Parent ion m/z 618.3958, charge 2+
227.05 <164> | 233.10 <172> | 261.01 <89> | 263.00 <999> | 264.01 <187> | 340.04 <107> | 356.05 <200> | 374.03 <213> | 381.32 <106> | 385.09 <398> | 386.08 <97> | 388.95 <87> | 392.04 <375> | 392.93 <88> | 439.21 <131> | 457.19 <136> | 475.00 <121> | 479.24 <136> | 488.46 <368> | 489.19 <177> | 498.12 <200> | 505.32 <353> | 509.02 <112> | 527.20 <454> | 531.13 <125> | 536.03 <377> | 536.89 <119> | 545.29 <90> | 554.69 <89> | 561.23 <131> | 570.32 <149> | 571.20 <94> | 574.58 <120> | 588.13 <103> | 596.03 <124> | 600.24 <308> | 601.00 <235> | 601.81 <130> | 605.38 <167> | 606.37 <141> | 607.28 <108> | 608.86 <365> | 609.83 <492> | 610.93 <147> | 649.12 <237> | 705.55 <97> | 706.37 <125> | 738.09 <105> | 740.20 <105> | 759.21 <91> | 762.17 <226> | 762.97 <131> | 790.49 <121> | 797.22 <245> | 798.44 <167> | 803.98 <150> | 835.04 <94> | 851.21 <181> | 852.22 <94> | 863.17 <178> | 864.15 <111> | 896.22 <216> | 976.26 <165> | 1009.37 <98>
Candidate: IIIVGNQLPIR, probability 99%
Mods: none | Explained intensity: 18% | Cleavages seen: 6 of 10 | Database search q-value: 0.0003
Identified fragments: 385.09 [y3]; 505.32 [y9²⁺]; 797.22 [y7]; 896.22 [y8]; 498.12 [y4]; 227.05 [b2]; 439.21 [b4]; 340.04 [b3]; 740.20 [y6]; 1009.37 [y9]; 386.08 [y3 13C]

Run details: The protein sample was treated with trypsin for digestion. The technique used to fragment the peptides was CID. Fragments were measured at unit resolution, so match them within 0.5 m/z.